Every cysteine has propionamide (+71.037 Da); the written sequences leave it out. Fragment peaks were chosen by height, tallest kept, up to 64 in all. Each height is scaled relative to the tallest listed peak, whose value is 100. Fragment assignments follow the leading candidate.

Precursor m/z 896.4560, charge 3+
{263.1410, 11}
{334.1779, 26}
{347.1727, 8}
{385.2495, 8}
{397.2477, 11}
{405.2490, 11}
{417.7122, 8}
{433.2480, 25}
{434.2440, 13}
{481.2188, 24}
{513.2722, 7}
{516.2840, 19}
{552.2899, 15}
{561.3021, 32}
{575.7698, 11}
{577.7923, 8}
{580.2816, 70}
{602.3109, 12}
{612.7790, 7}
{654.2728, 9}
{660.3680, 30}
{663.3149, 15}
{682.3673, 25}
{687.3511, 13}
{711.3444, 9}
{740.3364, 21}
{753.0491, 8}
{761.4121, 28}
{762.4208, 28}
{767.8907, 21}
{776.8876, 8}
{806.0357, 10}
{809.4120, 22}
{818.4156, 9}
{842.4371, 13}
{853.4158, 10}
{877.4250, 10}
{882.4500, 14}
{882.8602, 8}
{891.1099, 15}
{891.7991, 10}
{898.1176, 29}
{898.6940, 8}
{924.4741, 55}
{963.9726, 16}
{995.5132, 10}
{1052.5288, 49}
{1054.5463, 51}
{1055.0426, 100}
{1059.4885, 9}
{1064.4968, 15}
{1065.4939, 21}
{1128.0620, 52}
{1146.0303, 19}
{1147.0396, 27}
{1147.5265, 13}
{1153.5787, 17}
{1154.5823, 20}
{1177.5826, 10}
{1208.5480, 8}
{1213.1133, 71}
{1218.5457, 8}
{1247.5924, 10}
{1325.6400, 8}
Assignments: 347.1727 -> y3 +DGR, 561.3021 -> y5 +TL, 660.3680 -> y6 +V, 761.4121 -> y7 +T, 924.4741 -> y8 +Y, 995.5132 -> y9 +A, 1052.5288 -> y10 +G, 1153.5787 -> y11 +T, 682.3673 -> y13²⁺ +PL, 1054.5463 -> y20²⁺, 1128.0620 -> y21²⁺ +M(+15.99), 1177.5826 -> y22²⁺ +V, 1213.1133 -> y23²⁺ +A, 263.1410 -> b2 +YV, 334.1779 -> b3 +A, 433.2480 -> b4 +V, 580.2816 -> b5 +M(+15.99), 711.3444 -> b13²⁺, 767.8907 -> b14²⁺ +L, 818.4156 -> b15²⁺ +T, 882.4500 -> b17²⁺ +GA, 963.9726 -> b18²⁺ +Y, 516.2840 -> b5-CH4SO, 809.4120 -> b15-H2O²⁺, 1055.0426 -> b20-H2O²⁺, 405.2490 -> a4, 552.2899 -> a5, 1154.5823 -> y11 M+1
Leading candidate: YVAVM(+15.99)PPHIGDQPLTGAYTVTLDGR
Posterior probability: 99%
Mass error: +1.4 ppm
Share of listed intensity explained: 64%
Backbone bonds with an ion: 14 of 24
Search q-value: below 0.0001
Protein match: Flavin reductase (NADPH) (BLVRB, P30043)
Species: Homo sapiens
Precursor neutral mass: 2686.346 Da

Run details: Sample: Homo sapiens. Sample conditions: material: cerebral cortex; clinical group: chronic traumatic encephalopathy; extract: sarkosyl-insoluble fraction. Protease for the digest: trypsin. Data were collected on timsTOF Pro.